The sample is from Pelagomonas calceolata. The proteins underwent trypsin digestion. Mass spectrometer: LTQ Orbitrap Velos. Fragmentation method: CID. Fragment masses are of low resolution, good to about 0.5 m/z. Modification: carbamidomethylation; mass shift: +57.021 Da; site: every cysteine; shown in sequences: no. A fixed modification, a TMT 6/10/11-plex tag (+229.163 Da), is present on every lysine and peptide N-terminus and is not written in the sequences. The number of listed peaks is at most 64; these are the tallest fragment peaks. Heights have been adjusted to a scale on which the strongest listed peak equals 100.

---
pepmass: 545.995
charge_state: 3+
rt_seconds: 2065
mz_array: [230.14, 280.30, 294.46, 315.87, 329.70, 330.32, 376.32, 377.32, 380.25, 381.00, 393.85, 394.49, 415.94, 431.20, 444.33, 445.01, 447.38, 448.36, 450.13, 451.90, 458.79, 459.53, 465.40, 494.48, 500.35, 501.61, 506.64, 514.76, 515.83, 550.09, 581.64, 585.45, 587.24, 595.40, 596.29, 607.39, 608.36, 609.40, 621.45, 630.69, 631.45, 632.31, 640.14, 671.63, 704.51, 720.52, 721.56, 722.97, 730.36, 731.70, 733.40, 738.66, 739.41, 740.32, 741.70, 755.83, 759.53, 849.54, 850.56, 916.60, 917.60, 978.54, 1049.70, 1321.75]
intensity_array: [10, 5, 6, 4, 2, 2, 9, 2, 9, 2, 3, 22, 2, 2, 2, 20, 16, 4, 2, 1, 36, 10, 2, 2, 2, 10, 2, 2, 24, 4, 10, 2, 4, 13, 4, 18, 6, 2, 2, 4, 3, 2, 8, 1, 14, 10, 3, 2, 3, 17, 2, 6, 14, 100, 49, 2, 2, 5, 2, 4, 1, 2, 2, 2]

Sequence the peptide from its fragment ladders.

The neutral mass calculated from the precursor m/z 545.995 and charge 3+ is 1634.963 Da.

y fragments, read from the C-terminus, starting with one water and one proton (19.018):
y1 376.32: +357.30 = K(+229.16)
y2 447.38: +71.06 = A
y3 607.39: +160.01 = C(+57.02)
y4 720.52: +113.13 = L/I
y5 849.54: +129.02 = E
y6 978.54: +129.00 = E
y7 1049.70: +71.16 = A
Remainder from the last y ion to MH+: 586.27 = K(+229.16) with the terminal +229.16

The spectrum is assigned to KAEELCAK, calculated mass 1634.963 Da. Caveat: nothing in these steps tells L from I.

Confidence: very strong
Peak labels:
m/z 376.32: y(1)
m/z 447.38: y(2)
m/z 607.39: y(3)
m/z 720.52: y(4)
m/z 849.54: y(5)
m/z 978.54: y(6)
m/z 1049.70: y(7)
m/z 294.46: b(1)++
m/z 394.49: b(3)++
m/z 916.60: b(4)
m/z 458.79: b(4)++
m/z 595.40: b(6)++
m/z 377.32: y(1) isotope
m/z 448.36: y(2) isotope
m/z 608.36: y(3) isotope
m/z 721.56: y(4) isotope
m/z 850.56: y(5) isotope
m/z 917.60: b(4) isotope